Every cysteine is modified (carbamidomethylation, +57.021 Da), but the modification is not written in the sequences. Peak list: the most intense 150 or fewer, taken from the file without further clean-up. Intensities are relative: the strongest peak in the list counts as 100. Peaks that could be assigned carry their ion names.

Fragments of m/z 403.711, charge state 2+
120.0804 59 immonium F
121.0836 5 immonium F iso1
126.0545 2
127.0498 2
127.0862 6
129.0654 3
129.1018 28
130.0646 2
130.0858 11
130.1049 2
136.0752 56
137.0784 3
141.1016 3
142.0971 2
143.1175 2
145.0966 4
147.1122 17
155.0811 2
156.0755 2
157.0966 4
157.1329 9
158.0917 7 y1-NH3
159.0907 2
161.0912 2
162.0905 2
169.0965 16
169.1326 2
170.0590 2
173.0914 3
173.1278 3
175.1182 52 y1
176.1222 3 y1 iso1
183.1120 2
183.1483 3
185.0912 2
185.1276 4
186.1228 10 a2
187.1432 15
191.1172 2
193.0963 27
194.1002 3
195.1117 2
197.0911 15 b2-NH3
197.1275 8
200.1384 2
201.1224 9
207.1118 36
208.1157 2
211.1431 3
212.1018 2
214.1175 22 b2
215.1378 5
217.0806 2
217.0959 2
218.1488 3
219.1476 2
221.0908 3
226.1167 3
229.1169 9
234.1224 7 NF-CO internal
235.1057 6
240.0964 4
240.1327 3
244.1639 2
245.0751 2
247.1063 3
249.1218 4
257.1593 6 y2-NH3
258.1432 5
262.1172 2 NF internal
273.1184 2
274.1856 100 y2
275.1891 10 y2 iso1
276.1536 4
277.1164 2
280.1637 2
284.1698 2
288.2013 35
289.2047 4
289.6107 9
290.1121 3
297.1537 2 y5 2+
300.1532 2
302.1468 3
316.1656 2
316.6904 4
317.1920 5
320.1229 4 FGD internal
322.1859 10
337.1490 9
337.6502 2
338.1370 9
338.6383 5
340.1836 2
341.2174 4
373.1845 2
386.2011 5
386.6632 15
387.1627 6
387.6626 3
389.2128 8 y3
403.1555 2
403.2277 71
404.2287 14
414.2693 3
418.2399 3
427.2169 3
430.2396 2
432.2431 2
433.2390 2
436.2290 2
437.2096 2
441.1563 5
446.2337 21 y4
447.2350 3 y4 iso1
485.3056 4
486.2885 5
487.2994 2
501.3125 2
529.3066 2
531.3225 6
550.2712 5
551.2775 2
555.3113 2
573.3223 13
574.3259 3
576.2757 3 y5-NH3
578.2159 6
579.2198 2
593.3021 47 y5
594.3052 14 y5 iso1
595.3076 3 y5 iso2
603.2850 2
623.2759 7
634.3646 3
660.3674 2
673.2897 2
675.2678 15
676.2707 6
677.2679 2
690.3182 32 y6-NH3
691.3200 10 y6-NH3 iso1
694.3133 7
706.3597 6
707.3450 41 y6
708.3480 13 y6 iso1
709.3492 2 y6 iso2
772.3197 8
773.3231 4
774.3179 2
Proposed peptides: {"VNFGDVR": "99%"}
Explained intensity: 40%
Bond coverage: 6 of 6
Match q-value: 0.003
Protein's organism: Mus musculus
Residues the ladder does not order: none

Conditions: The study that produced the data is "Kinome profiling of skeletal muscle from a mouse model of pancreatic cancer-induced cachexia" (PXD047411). The biological source of the sample is Mus musculus. Sample details: strain: C57BL/6J; material: quadriceps muscle; extract: multiplexed kinase inhibitor bead enrichment. The proteins were cleaved with trypsin. Spectra were acquired by HCD fragmentation; the instrument was Q Exactive HF.